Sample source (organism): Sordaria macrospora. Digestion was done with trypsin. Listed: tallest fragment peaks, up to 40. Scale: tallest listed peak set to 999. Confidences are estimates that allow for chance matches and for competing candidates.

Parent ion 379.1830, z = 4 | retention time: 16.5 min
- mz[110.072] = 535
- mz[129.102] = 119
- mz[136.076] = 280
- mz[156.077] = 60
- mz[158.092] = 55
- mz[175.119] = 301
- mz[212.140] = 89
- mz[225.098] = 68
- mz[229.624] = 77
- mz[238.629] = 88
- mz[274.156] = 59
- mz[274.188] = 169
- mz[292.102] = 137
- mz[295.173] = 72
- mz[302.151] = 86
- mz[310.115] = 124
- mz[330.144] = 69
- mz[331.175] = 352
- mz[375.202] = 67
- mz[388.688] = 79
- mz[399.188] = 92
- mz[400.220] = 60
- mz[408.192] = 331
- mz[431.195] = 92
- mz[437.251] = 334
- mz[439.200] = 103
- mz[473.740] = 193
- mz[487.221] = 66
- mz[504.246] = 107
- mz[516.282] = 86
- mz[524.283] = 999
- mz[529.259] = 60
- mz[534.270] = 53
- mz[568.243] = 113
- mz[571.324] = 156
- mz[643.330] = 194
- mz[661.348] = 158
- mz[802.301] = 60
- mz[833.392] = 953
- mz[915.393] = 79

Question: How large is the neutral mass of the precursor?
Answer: 1512.703 Da, calculated as (m/z − 1.00728) × 4.

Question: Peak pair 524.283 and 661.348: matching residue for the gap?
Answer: A difference of 137.065 is observed; it matches histidine (H), residue mass 137.059.

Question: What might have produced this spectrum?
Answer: M(+15.99)KYELGDHSYVR
Confidence in the match: very strong
Close rivals: -

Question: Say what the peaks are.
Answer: 175.119: y1+, 274.188: y2+, 437.251: y3+, 524.283: y4+, 661.348: y5+, 331.175: y5++, 388.688: y6++, 833.392: y7+, 473.740: y8++, 439.200: b3+, 568.243: b4+, 158.092: y1-NH3+, 643.330: y5-H2O+, 408.192: y7-H2O++, 529.259: y9-H2O++, 212.140: b2-CH4SO+, 375.202: b3-CH4SO+, 504.246: b4-CH4SO+, 225.098: int HS, 310.115: int GDH, 110.072: imm H, 136.076: imm Y

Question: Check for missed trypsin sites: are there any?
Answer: 1, on the C-terminal side of K2.

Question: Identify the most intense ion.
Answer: The signal at m/z 524.283 corresponds to y4+, namely the last 4 residues (SYVR), charge 1+.

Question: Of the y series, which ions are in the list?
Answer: y1, y2, y3, y4, y5, y6, y7 and y8.